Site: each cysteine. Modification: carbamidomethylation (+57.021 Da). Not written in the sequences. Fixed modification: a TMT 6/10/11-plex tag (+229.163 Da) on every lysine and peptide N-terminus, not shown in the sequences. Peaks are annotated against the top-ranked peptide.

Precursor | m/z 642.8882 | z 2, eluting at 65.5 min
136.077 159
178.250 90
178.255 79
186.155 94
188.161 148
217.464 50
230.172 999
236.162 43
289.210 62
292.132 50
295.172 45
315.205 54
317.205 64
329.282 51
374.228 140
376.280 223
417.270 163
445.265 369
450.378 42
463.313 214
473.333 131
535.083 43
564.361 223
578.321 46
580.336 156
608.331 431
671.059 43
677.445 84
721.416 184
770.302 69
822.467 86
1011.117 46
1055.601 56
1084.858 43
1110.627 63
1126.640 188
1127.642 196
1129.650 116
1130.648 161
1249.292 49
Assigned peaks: 230.172 -> whole tag, 608.331 -> b4, 445.265 -> b3, 564.361 -> y3, 376.280 -> y1, 463.313 -> y2, 721.416 -> b5, 417.270 -> a3, 136.077 -> imm Y, 580.336 -> a4, 374.228 -> b2, 822.467 -> b6, 677.445 -> y4, 317.205 -> b1, 289.210 -> a1, 292.132 -> int(GAY)
Proposed peptide: SGAYLTSK (0.99)
PTMs: only the fixed ones | Calculated monoisotopic mass: 1283.7491 Da | Precursor mass error: +9.9 ppm | Explained intensity: 65% | Cleavages seen: 7 of 7 | Protein: SirA family protein (Dhaf_4588, B8FWU1) | Taxon: Desulfitobacterium hafniense | Neutral mass: 1283.762 Da | Specificity: one end was not made by the enzyme | Residues whose order the peaks leave open: none

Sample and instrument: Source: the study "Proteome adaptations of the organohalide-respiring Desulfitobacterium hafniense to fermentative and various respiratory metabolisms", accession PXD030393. The sample derives from Desulfitobacterium hafniense DCB-2. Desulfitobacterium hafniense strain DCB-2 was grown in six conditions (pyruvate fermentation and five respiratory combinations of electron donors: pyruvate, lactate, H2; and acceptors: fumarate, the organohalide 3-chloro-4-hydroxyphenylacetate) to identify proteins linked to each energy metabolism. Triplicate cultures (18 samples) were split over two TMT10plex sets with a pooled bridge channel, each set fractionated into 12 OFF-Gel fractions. Experimental condition: strain: DCB-2; material: cells; extract: OFF-Gel peptide fraction; fraction: 12. Enzymatic digestion was performed using trypsin. Acquired on Orbitrap Fusion Lumos with HCD.